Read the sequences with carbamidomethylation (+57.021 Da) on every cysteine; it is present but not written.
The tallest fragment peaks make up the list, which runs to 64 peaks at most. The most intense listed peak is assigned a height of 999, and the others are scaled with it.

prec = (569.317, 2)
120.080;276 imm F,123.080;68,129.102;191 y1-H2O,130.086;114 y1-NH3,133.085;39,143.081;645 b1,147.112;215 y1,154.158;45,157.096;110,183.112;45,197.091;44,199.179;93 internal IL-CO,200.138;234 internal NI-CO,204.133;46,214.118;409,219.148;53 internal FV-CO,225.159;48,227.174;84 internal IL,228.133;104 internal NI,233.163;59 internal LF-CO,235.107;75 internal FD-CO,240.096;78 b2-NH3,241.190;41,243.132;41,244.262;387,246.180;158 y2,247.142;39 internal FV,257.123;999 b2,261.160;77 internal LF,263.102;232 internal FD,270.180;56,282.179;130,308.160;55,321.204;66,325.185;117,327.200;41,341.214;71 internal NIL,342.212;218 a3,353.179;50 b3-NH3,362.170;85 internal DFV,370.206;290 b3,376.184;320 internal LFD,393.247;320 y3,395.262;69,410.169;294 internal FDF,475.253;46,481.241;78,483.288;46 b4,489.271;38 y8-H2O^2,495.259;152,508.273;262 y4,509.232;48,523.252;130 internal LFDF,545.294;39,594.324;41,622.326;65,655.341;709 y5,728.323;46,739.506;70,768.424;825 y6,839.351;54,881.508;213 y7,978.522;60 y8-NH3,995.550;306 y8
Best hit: [Carbamyl]-VNILFDFVK
Reliability: 0.99
Chemical formula: C55H84N12O14
Calculated mass: 1136.6230 Da
Cleavages seen: 8 of 8
Observed mass: 1136.619 Da
Residues whose order the peaks leave open: none

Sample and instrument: In terms of species, the sample is from Homo sapiens. Sample details: run type: fraction series; strain: HEK293; material: cells; dose: 1 mg peptide; fraction: 01. Peptides were produced with trypsin as the protease. Spectra were acquired by HCD fragmentation.